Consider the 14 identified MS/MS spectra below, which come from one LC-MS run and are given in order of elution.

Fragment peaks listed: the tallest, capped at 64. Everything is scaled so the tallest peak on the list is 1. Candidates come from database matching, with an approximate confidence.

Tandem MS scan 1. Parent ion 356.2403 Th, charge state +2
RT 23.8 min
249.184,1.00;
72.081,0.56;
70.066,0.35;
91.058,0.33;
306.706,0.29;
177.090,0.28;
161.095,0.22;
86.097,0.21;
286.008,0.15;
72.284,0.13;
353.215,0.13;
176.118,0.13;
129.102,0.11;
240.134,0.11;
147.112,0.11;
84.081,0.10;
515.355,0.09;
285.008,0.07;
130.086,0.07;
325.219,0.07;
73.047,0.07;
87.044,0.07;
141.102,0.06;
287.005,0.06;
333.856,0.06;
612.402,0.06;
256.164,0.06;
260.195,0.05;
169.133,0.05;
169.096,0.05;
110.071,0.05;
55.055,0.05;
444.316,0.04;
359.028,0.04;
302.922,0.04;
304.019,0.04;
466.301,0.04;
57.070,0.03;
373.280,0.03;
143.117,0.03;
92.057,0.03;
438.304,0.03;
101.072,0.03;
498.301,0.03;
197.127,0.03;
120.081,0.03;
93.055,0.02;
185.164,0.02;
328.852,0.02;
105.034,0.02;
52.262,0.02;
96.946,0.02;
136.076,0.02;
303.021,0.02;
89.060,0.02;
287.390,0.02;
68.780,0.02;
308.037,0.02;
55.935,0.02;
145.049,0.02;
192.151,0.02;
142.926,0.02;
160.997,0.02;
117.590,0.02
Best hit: VPAALLK, confident
Peaks accounted for: 70.066 -> imm(P); 72.081 -> imm(V); 84.081 -> imm(K-NH3); 86.097 -> imm(L/I); 129.102 -> y1-H2O; 130.086 -> y1-NH3; 147.112 -> y1; 169.133 -> a2; 197.127 -> b2; 240.134 -> PAA internal; 256.164 -> AAL internal; 260.195 -> y2; 306.706 -> y6++; 353.215 -> PAAL internal; 373.280 -> y3; 444.316 -> y4; 466.301 -> PAALL internal; 515.355 -> y5; 612.402 -> y6

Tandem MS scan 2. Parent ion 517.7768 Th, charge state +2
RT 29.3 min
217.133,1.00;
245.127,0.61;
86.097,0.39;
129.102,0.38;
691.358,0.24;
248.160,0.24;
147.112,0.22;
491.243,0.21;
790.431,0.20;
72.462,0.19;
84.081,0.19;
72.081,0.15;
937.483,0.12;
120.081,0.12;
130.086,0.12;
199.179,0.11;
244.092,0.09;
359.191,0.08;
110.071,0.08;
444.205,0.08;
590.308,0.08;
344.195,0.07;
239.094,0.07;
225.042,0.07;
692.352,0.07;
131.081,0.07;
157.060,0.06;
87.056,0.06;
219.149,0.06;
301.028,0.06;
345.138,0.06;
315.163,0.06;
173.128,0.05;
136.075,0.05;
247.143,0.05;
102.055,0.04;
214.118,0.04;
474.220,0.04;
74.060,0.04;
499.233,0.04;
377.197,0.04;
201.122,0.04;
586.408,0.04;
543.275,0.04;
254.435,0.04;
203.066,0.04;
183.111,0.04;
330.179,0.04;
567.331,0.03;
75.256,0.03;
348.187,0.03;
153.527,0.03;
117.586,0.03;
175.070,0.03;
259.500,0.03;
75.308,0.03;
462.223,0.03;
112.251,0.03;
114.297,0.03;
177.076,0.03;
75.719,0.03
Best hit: PFVTVNETK, confident
Peaks accounted for: 72.081 -> imm(V); 74.060 -> imm(T); 84.081 -> imm(K-NH3); 87.056 -> imm(N); 102.055 -> imm(E); 120.081 -> imm(F); 129.102 -> y1-H2O; 130.086 -> y1-NH3; 147.112 -> y1; 173.128 -> VT-CO internal; 183.111 -> VT-H2O internal; 201.122 -> VT internal; 214.118 -> VN internal; 217.133 -> a2; 219.149 -> FV-CO internal; 244.092 -> NE internal; 245.127 -> b2; 247.143 -> FV internal; 248.160 -> y2; 315.163 -> TVN internal; 330.179 -> FVT-H2O internal; 344.195 -> b3; 345.138 -> NET internal; 348.187 -> FVT internal; 359.191 -> y3-H2O; 377.197 -> y3; 444.205 -> TVNE internal; 474.220 -> y4-NH3; 491.243 -> y4; 590.308 -> y5; 691.358 -> y6; 790.431 -> y7; 937.483 -> y8

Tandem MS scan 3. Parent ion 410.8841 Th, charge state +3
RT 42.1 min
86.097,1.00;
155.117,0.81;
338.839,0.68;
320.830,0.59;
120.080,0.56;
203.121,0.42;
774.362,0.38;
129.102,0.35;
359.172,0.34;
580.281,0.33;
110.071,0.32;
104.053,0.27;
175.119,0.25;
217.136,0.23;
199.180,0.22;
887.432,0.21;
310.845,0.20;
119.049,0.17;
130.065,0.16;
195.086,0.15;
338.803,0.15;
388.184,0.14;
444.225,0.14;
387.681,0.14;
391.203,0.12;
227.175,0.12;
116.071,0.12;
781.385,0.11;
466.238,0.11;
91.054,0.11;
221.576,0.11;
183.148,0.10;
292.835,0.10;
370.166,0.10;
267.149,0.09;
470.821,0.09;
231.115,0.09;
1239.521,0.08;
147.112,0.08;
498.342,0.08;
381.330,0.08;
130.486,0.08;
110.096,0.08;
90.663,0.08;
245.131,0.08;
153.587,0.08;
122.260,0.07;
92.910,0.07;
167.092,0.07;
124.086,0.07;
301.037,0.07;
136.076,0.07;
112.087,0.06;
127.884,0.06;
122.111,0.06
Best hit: VMILGHNYQR, confident
Peaks accounted for: 86.097 -> imm(L/I); 104.053 -> imm(M); 110.071 -> imm(H); 112.087 -> imm(R-NH3); 136.076 -> imm(Y); 175.119 -> y1; 203.121 -> a2; 231.115 -> b2; 359.172 -> y5++; 387.681 -> y6++; 444.225 -> y7++; 466.238 -> y3; 580.281 -> y4; 774.362 -> y6; 887.432 -> y7

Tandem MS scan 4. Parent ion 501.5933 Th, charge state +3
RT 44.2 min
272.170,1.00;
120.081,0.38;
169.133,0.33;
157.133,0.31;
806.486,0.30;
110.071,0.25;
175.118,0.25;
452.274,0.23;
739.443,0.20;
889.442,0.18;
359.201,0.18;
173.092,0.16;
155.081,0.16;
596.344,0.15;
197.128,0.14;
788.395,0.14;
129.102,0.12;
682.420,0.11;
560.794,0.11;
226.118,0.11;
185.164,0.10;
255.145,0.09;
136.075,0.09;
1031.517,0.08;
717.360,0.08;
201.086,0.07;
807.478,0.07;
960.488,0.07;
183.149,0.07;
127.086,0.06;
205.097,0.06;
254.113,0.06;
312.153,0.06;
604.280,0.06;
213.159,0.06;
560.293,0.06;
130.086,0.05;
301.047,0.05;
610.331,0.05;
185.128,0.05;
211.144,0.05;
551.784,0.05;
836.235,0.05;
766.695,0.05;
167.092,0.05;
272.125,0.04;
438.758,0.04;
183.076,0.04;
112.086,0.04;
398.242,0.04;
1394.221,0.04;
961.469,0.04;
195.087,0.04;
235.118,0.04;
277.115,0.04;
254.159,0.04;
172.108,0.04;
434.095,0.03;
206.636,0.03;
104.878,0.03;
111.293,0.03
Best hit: EAAATALGQFRDPR, fairly confident
Peaks accounted for: 112.086 -> imm(R-NH3); 120.081 -> imm(F); 173.092 -> a2; 175.118 -> y1; 183.076 -> b2-H2O; 201.086 -> b2; 254.113 -> b3-H2O; 254.159 -> y2-H2O; 255.145 -> y2-NH3; 272.125 -> b3; 272.170 -> y2

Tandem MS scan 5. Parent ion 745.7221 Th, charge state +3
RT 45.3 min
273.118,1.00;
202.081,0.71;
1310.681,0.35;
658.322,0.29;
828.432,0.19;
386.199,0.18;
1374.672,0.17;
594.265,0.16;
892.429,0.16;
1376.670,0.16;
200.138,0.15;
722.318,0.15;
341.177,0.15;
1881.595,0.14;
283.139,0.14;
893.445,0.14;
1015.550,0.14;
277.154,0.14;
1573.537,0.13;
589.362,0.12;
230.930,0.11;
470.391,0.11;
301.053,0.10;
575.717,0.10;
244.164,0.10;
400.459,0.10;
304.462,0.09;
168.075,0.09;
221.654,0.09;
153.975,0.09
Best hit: SNAIIYAKPGQTVGIGAGQM(ox)SR, fairly confident
Peaks accounted for: 200.138 -> AK internal; 202.081 -> b2; 273.118 -> b3; 277.154 -> IY internal; 283.139 -> PGQ internal; 386.199 -> b4; 594.265 -> y5; 658.322 -> y7-CH4SO; 722.318 -> y7; 828.432 -> y9-CH4SO; 892.429 -> y9; 1015.550 -> b10; 1310.681 -> y14-CH4SO; 1374.672 -> y14

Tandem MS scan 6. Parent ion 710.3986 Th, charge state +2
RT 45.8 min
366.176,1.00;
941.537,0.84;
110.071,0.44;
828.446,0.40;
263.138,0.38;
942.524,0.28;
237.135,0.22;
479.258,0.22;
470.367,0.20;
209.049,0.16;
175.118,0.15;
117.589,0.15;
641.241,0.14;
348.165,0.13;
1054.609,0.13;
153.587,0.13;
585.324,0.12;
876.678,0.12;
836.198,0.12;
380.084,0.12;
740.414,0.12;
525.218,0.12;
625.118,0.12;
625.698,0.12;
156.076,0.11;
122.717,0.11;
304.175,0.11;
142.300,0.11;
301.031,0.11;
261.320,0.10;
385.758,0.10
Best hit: IDHILATAPLAER, fairly confident
Peaks accounted for: 110.071 -> imm(H); 175.118 -> y1; 348.165 -> b3-H2O; 366.176 -> b3; 479.258 -> b4; 585.324 -> y5; 828.446 -> y8; 941.537 -> y9; 1054.609 -> y10

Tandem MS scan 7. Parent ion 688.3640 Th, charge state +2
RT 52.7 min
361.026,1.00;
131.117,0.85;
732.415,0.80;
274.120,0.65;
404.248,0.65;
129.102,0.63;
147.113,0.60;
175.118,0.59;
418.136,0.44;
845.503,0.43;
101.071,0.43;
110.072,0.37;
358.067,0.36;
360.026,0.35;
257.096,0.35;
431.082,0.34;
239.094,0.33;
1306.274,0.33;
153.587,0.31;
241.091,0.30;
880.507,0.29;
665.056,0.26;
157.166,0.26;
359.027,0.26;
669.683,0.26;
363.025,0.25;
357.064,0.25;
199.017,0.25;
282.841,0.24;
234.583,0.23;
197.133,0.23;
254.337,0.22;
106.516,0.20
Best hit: LC(cam)EQISQITGVK, fairly confident
Peaks accounted for: 101.071 -> imm(Q); 129.102 -> y1-H2O; 147.113 -> y1; 274.120 -> b2; 404.248 -> y4; 418.136 -> C(cam)EQ internal; 732.415 -> y7; 845.503 -> y8

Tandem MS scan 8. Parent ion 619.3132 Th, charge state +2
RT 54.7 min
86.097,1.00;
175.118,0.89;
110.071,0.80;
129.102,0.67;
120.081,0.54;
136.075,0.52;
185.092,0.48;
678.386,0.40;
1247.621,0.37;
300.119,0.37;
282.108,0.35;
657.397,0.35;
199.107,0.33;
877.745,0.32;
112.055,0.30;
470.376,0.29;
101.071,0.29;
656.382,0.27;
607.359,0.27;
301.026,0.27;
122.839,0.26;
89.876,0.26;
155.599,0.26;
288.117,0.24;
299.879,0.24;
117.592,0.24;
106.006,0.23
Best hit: DPSLM(ox)AGVLYR, fairly confident
Peaks accounted for: 86.097 -> imm(L/I); 136.075 -> imm(Y); 175.118 -> y1; 185.092 -> a2; 282.108 -> b3-H2O; 300.119 -> b3; 607.359 -> y5; 678.386 -> y6

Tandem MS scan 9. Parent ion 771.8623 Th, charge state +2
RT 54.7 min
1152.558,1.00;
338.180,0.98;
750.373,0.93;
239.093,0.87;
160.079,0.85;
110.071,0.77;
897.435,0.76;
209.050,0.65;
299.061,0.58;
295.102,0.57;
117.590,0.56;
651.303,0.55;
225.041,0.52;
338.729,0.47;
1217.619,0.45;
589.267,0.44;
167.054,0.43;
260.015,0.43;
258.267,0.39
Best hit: MTTGPSAFVSPEYR, fairly confident
Peaks accounted for: 338.180 -> y2; 651.303 -> y5; 750.373 -> y6; 897.435 -> y7; 1152.558 -> y10

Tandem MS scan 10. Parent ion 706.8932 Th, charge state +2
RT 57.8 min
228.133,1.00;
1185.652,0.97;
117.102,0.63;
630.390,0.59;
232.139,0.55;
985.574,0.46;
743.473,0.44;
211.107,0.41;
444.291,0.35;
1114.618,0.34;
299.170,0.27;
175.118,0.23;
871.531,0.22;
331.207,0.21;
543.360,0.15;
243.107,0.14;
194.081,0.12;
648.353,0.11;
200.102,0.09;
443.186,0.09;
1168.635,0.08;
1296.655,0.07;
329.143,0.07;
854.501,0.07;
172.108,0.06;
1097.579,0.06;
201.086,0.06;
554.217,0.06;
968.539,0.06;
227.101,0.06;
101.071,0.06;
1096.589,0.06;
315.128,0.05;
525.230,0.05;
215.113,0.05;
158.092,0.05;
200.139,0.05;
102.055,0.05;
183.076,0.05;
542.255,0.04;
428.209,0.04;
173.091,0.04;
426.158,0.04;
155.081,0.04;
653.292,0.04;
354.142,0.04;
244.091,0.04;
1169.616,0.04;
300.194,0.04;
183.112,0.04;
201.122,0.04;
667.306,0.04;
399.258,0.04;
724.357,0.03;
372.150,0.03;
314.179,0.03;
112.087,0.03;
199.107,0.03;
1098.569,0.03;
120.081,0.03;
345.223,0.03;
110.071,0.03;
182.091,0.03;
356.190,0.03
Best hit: VQAENQLSVLVGR, confident
Peaks accounted for: 101.071 -> imm(Q); 102.055 -> imm(E); 112.087 -> imm(R-NH3); 158.092 -> y1-NH3; 172.108 -> QA-CO internal; 173.091 -> AE-CO internal; 175.118 -> y1; 183.076 -> AE-H2O internal; 183.112 -> LS-H2O internal; 200.102 -> QA internal; 200.139 -> a2; 201.086 -> AE internal; 201.122 -> LS internal; 211.107 -> b2-NH3; 215.113 -> y2-NH3; 228.133 -> b2; 232.139 -> y2; 243.107 -> NQ internal; 244.091 -> EN internal; 299.170 -> b3; 314.179 -> y3-NH3; 315.128 -> AEN internal; 329.143 -> QAE internal; 331.207 -> y3; 354.142 -> ENQ-H2O internal; 356.190 -> NQL internal; 372.150 -> ENQ internal; 399.258 -> SVLV internal; 428.209 -> b4; 443.186 -> QAEN internal; 444.291 -> y4; 525.230 -> b5-NH3; 542.255 -> b5; 543.360 -> y5; 630.390 -> y6; 648.353 -> y12-H2O++; 653.292 -> b6-NH3; 743.473 -> y7; 854.501 -> y8-NH3; 871.531 -> y8; 968.539 -> y9-NH3; 985.574 -> y9; 1097.579 -> y10-NH3; 1114.618 -> y10; 1168.635 -> y11-NH3; 1185.652 -> y11

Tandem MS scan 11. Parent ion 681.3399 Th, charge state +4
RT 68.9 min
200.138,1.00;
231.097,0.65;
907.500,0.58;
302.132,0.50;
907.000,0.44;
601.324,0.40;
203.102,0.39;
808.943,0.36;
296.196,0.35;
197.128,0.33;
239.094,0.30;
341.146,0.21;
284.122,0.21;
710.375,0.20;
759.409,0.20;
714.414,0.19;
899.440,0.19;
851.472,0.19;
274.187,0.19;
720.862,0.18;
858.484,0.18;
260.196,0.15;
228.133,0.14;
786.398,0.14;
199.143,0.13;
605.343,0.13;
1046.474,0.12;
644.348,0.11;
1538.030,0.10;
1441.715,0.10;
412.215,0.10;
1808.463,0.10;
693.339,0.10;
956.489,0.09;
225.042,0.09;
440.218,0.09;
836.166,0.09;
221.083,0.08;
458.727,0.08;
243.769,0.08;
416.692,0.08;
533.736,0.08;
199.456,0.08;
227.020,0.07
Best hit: TEAAPADGVLPEHFYATTHLPTEVR, fairly confident
Peaks accounted for: 203.102 -> a2; 231.097 -> b2; 274.187 -> y2; 284.122 -> b3-H2O; 302.132 -> b3; 341.146 -> PADG internal; 601.324 -> y5; 644.348 -> y11++; 714.414 -> y6; 786.398 -> y13++; 851.472 -> y7; 899.440 -> y15++

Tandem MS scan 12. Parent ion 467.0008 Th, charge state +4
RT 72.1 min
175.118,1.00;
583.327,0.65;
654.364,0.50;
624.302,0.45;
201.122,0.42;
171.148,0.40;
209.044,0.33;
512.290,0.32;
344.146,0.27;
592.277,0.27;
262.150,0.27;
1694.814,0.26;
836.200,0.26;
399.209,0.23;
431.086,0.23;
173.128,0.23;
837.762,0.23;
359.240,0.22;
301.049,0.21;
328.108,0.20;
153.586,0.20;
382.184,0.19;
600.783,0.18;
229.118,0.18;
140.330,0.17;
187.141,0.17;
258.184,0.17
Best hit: ENRIELLDDLAALHSR, fairly confident
Peaks accounted for: 175.118 -> y1; 201.122 -> LD-CO internal; 229.118 -> LD internal; 262.150 -> y2; 344.146 -> LDD internal; 382.184 -> b3-H2O; 399.209 -> y3; 512.290 -> y4; 583.327 -> y5; 624.302 -> b5-H2O; 654.364 -> y6

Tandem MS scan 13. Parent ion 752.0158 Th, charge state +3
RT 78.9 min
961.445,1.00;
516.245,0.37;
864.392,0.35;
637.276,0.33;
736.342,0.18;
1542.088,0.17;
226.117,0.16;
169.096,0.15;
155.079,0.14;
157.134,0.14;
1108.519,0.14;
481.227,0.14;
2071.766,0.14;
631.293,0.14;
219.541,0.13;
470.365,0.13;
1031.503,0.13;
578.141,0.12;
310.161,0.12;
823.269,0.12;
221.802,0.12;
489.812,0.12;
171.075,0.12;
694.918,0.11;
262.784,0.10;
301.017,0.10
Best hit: STEEIAPAFAEFPGAVSNTC(cam)R, fairly confident
Peaks accounted for: 155.079 -> PG internal; 169.096 -> AP internal; 171.075 -> b2-H2O; 226.117 -> PGA internal; 481.227 -> y9++; 516.245 -> PAFAE internal; 631.293 -> b6; 637.276 -> y5; 736.342 -> y6; 864.392 -> y8; 961.445 -> y9; 1108.519 -> y10

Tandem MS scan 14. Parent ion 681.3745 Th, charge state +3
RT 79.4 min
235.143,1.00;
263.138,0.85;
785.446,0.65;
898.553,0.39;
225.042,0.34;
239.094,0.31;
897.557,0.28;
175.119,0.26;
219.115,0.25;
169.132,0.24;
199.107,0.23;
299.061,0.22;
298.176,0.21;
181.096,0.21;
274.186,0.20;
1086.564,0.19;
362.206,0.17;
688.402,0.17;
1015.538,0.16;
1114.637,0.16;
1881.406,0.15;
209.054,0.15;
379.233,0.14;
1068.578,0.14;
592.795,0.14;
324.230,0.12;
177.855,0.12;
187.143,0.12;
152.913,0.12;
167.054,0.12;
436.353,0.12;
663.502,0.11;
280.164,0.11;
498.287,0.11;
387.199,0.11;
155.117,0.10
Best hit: VYVPTPVTVAETPTLAEVR, fairly confident
Peaks accounted for: 175.119 -> y1; 181.096 -> PT-H2O internal; 199.107 -> PT internal; 235.143 -> a2; 263.138 -> b2; 274.186 -> y2; 280.164 -> VPT-H2O internal; 298.176 -> VPT internal; 362.206 -> b3; 688.402 -> y6; 785.446 -> y7; 1015.538 -> y9; 1086.564 -> y10

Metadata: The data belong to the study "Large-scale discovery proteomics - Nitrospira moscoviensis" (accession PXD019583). Taxon: Nitrospira moscoviensis. Sample details: run type: fraction series; strain: M-1; genome: NZ_CP011801.1; material: cells; medium: NOB mineral salts medium with nitrite; setting: membrane bioreactor, steady state; extract: soluble protein fraction, high pH reversed-phase fractionated; fraction: high pH fraction 5. The digestion used trypsin. The instrument used was Q Exactive.